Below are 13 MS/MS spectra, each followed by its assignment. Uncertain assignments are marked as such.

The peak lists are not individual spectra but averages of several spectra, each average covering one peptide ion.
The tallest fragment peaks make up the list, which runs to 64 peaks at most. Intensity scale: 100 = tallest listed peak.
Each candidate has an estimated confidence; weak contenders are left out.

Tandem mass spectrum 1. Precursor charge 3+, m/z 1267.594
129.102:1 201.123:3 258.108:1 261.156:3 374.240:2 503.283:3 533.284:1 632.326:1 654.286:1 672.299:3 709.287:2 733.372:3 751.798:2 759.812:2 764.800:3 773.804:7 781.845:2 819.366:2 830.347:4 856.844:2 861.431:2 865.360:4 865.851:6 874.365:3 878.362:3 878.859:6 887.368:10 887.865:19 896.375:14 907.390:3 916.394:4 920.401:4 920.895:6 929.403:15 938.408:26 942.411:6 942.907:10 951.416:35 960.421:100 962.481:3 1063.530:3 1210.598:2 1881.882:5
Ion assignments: 129.102 = y1-H2O, 261.156 = y2, 374.240 = y3, 503.283 = y4, 632.326 = y5, 733.372 = y6
Putative peptide: DANNFLILFRDSGC(+57.02)QFRSLYTYC(+57.02)PETEEINK
Assignment confidence: 0.60
Alternative assignments: none

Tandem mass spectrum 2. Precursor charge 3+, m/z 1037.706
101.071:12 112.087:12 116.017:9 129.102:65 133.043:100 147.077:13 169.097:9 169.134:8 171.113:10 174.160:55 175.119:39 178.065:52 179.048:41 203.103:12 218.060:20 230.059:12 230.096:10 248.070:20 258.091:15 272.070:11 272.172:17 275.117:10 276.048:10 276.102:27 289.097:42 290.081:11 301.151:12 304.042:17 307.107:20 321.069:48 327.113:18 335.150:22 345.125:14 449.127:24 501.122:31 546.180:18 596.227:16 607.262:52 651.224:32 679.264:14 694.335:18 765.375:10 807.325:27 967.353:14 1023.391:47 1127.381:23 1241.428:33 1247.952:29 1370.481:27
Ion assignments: 101.071 = Q immonium, 112.087 = R-NH3 immonium, 133.043 = C(cam) immonium, 147.077 = y1, 289.097 = y2-H2O, 290.081 = y2-NH3, 301.151 = b3, 307.107 = y2, 449.127 = y3-H2O, 651.224 = y5, 807.325 = y6, 967.353 = y7, 1127.381 = y8, 1241.428 = y9, 1370.481 = y10
Putative peptide: VNSC(+57.02)C(+57.02)GSVC(+57.02)SDQGC(+57.02)GLENC(+57.02)C(+57.02)RPSC(+57.02)C(+57.02)Q
Assignment confidence: 0.90
Alternative assignments: none
Calculated monoisotopic mass: 3110.0956 Da; Explained intensity: 33%

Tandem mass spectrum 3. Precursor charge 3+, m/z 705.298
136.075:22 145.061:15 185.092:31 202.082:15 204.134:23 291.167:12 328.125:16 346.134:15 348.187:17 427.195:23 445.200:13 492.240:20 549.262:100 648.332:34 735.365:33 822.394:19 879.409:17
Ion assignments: 145.061 = b2, 202.082 = b3, 204.134 = y2, 291.167 = y3, 328.125 = b5-H2O, 346.134 = b5, 348.187 = y4, 427.195 = b6-H2O, 445.200 = b6, 492.240 = y6, 549.262 = y7, 648.332 = y8, 735.365 = y9, 822.394 = y10, 879.409 = y11
Putative peptide: SGGGSVC(+57.02)GGGSSGGGGGGSSVGGSGSGK
Assignment confidence: 0.90
Alternative assignments: none
Calculated monoisotopic mass: 2112.8727 Da; Explained intensity: 88%

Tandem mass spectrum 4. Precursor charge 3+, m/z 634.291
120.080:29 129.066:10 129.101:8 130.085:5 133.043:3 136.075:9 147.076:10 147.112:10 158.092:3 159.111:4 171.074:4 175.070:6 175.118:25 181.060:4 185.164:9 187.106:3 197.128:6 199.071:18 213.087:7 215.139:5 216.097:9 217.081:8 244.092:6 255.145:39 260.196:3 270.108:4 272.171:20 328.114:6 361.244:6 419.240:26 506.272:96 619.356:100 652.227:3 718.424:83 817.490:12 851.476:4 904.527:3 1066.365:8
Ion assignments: 120.080 = F immonium, 147.076 = a2, 158.092 = y1-NH3, 159.111 = int. SV-CO, 175.070 = b2, 175.118 = y1, 187.106 = int. SV, 199.071 = int. SE-H2O, 217.081 = int. SE, 244.092 = b3-H2O, 255.145 = y2-NH3, 272.171 = y2, 419.240 = y3, 506.272 = y4, 619.356 = y5, 652.227 = b6, 718.424 = y6, 817.490 = y7, 904.527 = y8, 1066.365 = b10-H2O
Putative peptide: SSSENM(+15.99)SEESVVLSFPR
Assignment confidence: 0.99
Alternative assignments: none
Calculated monoisotopic mass: 1899.8520 Da; Explained intensity: 82%

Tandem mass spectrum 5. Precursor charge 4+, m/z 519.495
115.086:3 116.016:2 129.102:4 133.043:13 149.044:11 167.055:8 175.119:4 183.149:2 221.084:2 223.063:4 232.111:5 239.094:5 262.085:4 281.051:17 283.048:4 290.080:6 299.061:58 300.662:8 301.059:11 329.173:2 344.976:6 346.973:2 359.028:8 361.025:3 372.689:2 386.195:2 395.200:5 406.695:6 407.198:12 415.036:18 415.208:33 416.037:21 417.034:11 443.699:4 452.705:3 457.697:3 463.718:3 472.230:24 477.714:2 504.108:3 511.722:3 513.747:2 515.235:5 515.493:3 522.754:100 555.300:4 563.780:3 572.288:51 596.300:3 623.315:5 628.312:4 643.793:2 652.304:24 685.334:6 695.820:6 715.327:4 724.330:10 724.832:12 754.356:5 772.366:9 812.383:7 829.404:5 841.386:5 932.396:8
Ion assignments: 133.043 = a1, 175.119 = y1, 262.085 = a2, 290.080 = b2, 406.695 = y7-NH3++, 415.208 = y7++, 457.697 = b8-H2O++, 463.718 = y8-NH3++, 472.230 = y8++, 513.747 = y9-H2O++, 515.235 = int. PIGSC(+57.02), 522.754 = y9++, 555.300 = y5-NH3, 563.780 = y10-NH3++, 572.288 = y10++, 628.312 = b5, 643.793 = y11-NH3++, 652.304 = y11++, 685.334 = b6, 695.820 = y12++, 715.327 = y6-NH3, 724.330 = y13++, 724.832 = y13++ 13C, 754.356 = b7-H2O, 772.366 = b7, 812.383 = y7-NH3, 829.404 = y7, 932.396 = b8
Putative peptide: C(+57.02)EKPIGSC(+57.02)VTNPC(+57.02)GPRSR
Assignment confidence: 0.99
Alternative assignments: none
Calculated monoisotopic mass: 2073.9506 Da; Explained intensity: 58%

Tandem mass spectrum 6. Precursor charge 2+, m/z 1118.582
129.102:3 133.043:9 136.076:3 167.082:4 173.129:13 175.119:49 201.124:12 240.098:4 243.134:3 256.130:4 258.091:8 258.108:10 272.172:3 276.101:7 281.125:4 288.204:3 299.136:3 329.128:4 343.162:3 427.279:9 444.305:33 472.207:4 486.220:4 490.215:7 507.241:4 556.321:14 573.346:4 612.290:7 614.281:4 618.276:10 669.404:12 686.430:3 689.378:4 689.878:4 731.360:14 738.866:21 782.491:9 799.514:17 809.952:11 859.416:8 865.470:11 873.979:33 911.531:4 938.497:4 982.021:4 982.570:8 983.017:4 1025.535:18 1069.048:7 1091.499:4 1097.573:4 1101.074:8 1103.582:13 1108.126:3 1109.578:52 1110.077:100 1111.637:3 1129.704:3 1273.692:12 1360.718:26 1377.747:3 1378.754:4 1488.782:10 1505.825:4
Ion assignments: 136.076 = Y immonium, 175.119 = y1, 240.098 = int. EQ-H2O, 243.134 = int. EI, 256.130 = b3-H2O, 258.108 = int. EQ, 343.162 = b4-H2O, 427.279 = y3-NH3, 444.305 = y3, 472.207 = b5-H2O, 490.215 = b5, 556.321 = y4-NH3, 573.346 = y4, 618.276 = b6, 669.404 = y5-NH3, 686.430 = y5, 689.378 = y11++, 689.878 = y11++ 13C, 731.360 = b7, 782.491 = y6-NH3, 799.514 = y6, 809.952 = y13++, 859.416 = b8, 865.470 = y14-NH3++, 873.979 = y14++, 911.531 = y7-NH3, 938.497 = y15++, 982.021 = y16++, 982.570 = y8-NH3, 1025.535 = y17++, 1069.048 = y18++, 1091.499 = b10-H2O, 1109.578 = parent-H2O++, 1110.077 = parent-NH3++, 1273.692 = y10-NH3, 1360.718 = y11-NH3, 1377.747 = y11, 1378.754 = y11 13C, 1488.782 = y12-NH3, 1505.825 = y12
Putative peptide: VSSSEQLQSYQAEIIELRR
Assignment confidence: 0.99
Alternative assignments: none
Calculated monoisotopic mass: 2235.1495 Da; Explained intensity: 78%

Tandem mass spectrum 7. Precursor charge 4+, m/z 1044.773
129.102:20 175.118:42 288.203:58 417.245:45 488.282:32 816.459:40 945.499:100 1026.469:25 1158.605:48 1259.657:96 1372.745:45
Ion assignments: 175.118 = y1, 288.203 = y2, 417.245 = y3, 488.282 = y4, 816.459 = y7, 945.499 = y8, 1158.605 = y10, 1259.657 = y11, 1372.745 = y12
Putative peptide: RDSLENTLTESEAHYSSQLSQVQSLITNVESQLAEIR
Assignment confidence: 0.90
Alternative assignments: none
Calculated monoisotopic mass: 4175.0618 Da; Explained intensity: 92%

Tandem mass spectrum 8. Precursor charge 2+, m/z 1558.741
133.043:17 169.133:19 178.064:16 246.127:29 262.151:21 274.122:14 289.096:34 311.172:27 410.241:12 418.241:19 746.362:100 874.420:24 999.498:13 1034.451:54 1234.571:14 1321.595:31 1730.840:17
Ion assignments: 133.043 = C(cam) immonium, 262.151 = y2, 289.096 = int. C(+57.02)Q, 311.172 = int. PVGG, 410.241 = int. PVGGV, 418.241 = y4, 746.362 = y7, 874.420 = y8, 999.498 = b10, 1034.451 = y9, 1234.571 = y11, 1321.595 = y12, 1730.840 = y17
Putative peptide: VC(+57.02)QPVGGISTVC(+57.02)QPVGGVSTVC(+57.02)QPAC(+57.02)GVSR
Assignment confidence: 0.90
Alternative assignments: none
Calculated monoisotopic mass: 3115.4671 Da; Explained intensity: 83%

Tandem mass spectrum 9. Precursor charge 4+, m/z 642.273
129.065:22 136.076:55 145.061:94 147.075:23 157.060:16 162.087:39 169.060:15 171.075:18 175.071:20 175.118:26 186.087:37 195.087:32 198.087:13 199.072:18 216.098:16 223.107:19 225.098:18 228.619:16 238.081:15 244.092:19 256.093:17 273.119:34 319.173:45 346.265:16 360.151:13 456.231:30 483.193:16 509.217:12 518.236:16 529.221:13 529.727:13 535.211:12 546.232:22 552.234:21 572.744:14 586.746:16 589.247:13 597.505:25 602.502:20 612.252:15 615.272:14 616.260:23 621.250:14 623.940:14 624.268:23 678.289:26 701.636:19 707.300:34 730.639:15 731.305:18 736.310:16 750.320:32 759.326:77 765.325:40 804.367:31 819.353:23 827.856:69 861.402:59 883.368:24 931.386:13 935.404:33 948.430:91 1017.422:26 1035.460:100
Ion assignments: 136.076 = Y immonium, 145.061 = b2, 147.075 = int. SS-CO, 157.060 = int. SS-H2O, 175.071 = int. SS, 175.118 = y1, 186.087 = int. GQ, 195.087 = int. HG, 198.087 = int. QS-H2O, 216.098 = int. QS, 225.098 = int. HS, 228.619 = y4++, 256.093 = b3-NH3, 273.119 = b3, 319.173 = y3, 360.151 = b4, 456.231 = y4, 518.236 = y10++, 552.234 = y17+++, 615.272 = y12++, 623.940 = y19+++, 624.268 = y19+++ 13C, 678.289 = y20+++, 707.300 = y21+++, 736.310 = y22+++, 750.320 = y16-H2O++, 759.326 = y16++, 765.325 = y23+++, 804.367 = y7, 819.353 = y17-NH3++, 827.856 = y17++, 861.402 = y8, 883.368 = y18-NH3++, 935.404 = y19++, 948.430 = y9, 1035.460 = y10
Putative peptide: SGQSSSYSQHGSGSGHSSGYGQHGSR
Assignment confidence: 0.99
Alternative assignments: none
Calculated monoisotopic mass: 2565.0613 Da; Explained intensity: 71%

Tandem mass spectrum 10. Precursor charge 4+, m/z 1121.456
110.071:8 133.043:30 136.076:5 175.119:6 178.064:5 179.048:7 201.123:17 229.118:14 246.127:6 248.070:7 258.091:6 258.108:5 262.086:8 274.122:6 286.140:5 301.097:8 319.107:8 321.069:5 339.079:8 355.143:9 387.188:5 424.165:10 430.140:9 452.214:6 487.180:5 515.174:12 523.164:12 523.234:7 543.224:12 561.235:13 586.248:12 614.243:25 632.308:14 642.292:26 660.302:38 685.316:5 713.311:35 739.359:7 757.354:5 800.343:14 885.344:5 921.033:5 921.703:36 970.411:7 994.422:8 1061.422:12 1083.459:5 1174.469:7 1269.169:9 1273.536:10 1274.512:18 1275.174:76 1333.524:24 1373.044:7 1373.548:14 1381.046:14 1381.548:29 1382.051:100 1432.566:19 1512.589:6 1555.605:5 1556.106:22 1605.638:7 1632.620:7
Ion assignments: 110.071 = H immonium, 133.043 = C(cam) immonium, 136.076 = Y immonium, 201.123 = a2, 229.118 = b2, 246.127 = int. C(+57.02)L-CO, 248.070 = int. SC(+57.02), 258.091 = int. PC(+57.02), 262.086 = int. TC(+57.02), 274.122 = int. C(+57.02)L, 286.140 = b3, 301.097 = int. GTC(+57.02)-H2O, 319.107 = int. GTC(+57.02), 321.069 = int. C(+57.02)C(+57.02), 355.143 = int. PPC(+57.02), 387.188 = b4, 515.174 = int. PPC(+57.02)C(+57.02), 614.243 = int. PPC(+57.02)C(+57.02)V, 632.308 = a6, 642.292 = b6-H2O, 660.302 = b6, 713.311 = int. PPC(+57.02)C(+57.02)VV, 757.354 = b7, 885.344 = y15++, 921.703 = y23+++, 1174.469 = b10, 1273.536 = b11, 1275.174 = y32+++, 1333.524 = y22++, 1373.044 = y23-H2O++, 1373.548 = y23-NH3++, 1382.051 = y23++, 1512.589 = y25++, 1556.106 = y26++, 1605.638 = y27++, 1632.620 = y14
Putative peptide: VEGTC(+57.02)LPPC(+57.02)C(+57.02)VVSC(+57.02)TPPTC(+57.02)C(+57.02)QLHHAEASC(+57.02)C(+57.02)RPSYC(+57.02)GQS
Assignment confidence: 0.90
Alternative assignments: none
Calculated monoisotopic mass: 4481.7965 Da; Explained intensity: 70%

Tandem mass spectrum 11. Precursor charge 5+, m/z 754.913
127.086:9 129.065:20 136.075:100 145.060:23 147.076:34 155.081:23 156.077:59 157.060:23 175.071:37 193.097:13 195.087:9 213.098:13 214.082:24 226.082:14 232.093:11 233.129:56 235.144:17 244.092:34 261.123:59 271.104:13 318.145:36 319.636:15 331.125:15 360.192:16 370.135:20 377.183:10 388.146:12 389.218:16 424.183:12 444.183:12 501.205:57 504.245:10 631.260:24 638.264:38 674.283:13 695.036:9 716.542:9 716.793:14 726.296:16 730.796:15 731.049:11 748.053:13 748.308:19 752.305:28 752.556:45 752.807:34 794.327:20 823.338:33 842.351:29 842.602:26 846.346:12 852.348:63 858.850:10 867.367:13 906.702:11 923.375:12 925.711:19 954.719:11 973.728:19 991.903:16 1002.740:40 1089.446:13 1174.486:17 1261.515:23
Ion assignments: 127.086 = int. GP-CO, 136.075 = Y immonium, 145.060 = int. SG, 147.076 = a2, 155.081 = int. GP, 156.077 = y1, 157.060 = b2-H2O, 175.071 = b2, 195.087 = y2-H2O, 213.098 = y2, 214.082 = int. SSG-H2O, 232.093 = int. SSG, 233.129 = int. PY-CO, 244.092 = b3-H2O, 261.123 = int. PY, 318.145 = int. GPY, 319.636 = y7++, 331.125 = b4-H2O, 360.192 = int. PYV, 388.146 = b5-H2O, 444.183 = y5, 501.205 = y6, 504.245 = int. PYVSG, 631.260 = y13++, 638.264 = y7, 726.296 = y22+++, 748.308 = y8-H2O, 794.327 = y24+++, 823.338 = y25+++, 858.850 = y18++, 867.367 = y9, 906.702 = y27+++, 923.375 = y19++, 925.711 = y28+++, 954.719 = y29+++, 973.728 = y30+++, 991.903 = y20++, 1002.740 = y31+++, 1174.486 = y12, 1261.515 = y13
Putative peptide: SSSSGPYVSGSGYSSGFGHHESSSGHSSGYTQHGSGSGH
Assignment confidence: 0.99
Alternative assignments: none
Calculated monoisotopic mass: 3769.5286 Da; Explained intensity: 69%

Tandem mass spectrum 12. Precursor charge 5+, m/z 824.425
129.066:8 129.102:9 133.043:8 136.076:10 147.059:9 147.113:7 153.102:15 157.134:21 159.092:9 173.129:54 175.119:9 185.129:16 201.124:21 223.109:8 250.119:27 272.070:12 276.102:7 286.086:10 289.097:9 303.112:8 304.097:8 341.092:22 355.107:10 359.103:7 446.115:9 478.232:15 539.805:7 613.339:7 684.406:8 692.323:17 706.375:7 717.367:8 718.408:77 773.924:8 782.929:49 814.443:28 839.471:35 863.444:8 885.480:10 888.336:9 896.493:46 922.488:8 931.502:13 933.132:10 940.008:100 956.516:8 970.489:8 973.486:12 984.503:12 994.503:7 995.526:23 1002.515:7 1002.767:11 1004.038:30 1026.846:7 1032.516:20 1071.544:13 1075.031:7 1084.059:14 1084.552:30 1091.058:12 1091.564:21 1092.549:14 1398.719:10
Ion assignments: 129.066 = int. AG, 133.043 = C(cam) immonium, 136.076 = Y immonium, 175.119 = y1, 289.097 = int. C(+57.02)Q, 539.805 = y9++, 613.339 = y10++, 718.408 = y12++, 773.924 = y13-H2O++, 782.929 = y13++, 839.471 = y14++, 896.493 = b14++, 931.502 = y16-NH3++, 940.008 = y16++, 995.526 = y17-NH3++, 1004.038 = y17++, 1084.059 = y18++, 1084.552 = y18++ 13C
Putative peptide: KLLETKLQFYQNREC(+57.02)C(+57.02)QSNLEPLFAGYIETLRR
Assignment confidence: 0.90
Alternative assignments: none
Calculated monoisotopic mass: 4117.0877 Da; Explained intensity: 45%

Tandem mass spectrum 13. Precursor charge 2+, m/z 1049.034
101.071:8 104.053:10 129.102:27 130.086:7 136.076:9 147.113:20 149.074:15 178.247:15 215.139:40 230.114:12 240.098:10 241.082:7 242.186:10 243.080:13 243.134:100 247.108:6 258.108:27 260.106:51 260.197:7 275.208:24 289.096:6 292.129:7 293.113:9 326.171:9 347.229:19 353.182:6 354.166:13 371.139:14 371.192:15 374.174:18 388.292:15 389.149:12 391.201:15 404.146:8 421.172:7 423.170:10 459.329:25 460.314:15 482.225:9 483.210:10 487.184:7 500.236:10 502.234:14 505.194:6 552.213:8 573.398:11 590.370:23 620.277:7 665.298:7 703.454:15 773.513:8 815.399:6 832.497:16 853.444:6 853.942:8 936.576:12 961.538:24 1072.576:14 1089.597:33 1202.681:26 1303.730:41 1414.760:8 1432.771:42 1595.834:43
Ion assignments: 101.071 = Q immonium, 104.053 = M immonium, 129.102 = y1-H2O, 130.086 = y1-NH3, 136.076 = Y immonium, 147.113 = y1, 215.139 = a2, 230.114 = int. QE-CO, 240.098 = int. QE-H2O, 242.186 = int. LK, 243.134 = b2, 258.108 = int. QE, 260.106 = int. MQ, 275.208 = y2, 292.129 = int. QY, 293.113 = int. YE, 353.182 = int. LQE-H2O, 371.139 = int. EMQ-H2O, 371.192 = int. LQE, 374.174 = b3, 388.292 = y3, 389.149 = int. EMQ, 421.172 = int. QYE, 423.170 = int. MQY, 459.329 = y4, 500.236 = int. LQEE, 502.234 = b4, 552.213 = int. EMQY, 590.370 = y5, 665.298 = b5, 703.454 = y6, 832.497 = y7, 853.444 = y14-H2O++, 853.942 = y14-NH3++, 961.538 = y8, 1072.576 = y9-NH3, 1089.597 = y9, 1202.681 = y10, 1303.730 = y11, 1414.760 = y12-H2O, 1432.771 = y12, 1595.834 = y13
Putative peptide: LEMQYETLQEELMALKK
Assignment confidence: 0.99
Alternative assignments: none
Calculated monoisotopic mass: 2096.0534 Da; Explained intensity: 79%

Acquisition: The sample comes from Homo sapiens. Acquired with HCD fragmentation.